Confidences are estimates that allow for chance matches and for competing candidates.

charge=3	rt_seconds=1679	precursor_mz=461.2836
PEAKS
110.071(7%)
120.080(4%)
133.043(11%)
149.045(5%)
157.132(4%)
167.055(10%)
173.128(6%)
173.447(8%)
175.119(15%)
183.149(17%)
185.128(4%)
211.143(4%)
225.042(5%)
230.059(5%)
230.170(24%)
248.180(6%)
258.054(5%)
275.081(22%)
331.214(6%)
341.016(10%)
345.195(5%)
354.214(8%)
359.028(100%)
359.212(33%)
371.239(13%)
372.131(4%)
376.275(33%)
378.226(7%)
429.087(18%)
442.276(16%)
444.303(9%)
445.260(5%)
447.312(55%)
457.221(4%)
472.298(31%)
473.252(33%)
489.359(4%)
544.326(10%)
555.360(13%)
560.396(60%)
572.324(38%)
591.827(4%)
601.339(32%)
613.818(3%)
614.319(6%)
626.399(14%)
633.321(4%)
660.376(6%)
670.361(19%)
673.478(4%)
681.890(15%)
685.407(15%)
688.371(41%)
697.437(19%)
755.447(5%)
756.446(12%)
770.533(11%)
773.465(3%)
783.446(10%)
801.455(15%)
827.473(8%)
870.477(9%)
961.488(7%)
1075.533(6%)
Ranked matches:
- [+229.1629]-DQVLAALAPVR | 99%
Formula: C59[13C]4H109N16[15N]O17; Monoisotopic mass: 1380.8292 Da; Error: -0.2 ppm; Share of listed intensity explained: 26%; Cleavages seen: 9 of 10; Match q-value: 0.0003
Interpreted peaks: 175.119 = y1+ | 230.170 = tag ion | 345.195 = b1+ | 354.214 = y3-NH3+ | 371.239 = y3+ | 442.276 = y4+ | 445.260 = a2+ | 473.252 = b2+ | 544.326 = a3+ | 555.360 = y5+ | 572.324 = b3+ | 626.399 = y6+ | 685.407 = b4+ | 697.437 = y7+ | 756.446 = b5+ | 827.473 = b6+

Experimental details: Organism(s): Arabidopsis thaliana. Recorded for this sample: material: seedling. The digest was prepared with trypsin. Instrument: Q Exactive (fragmentation by HCD).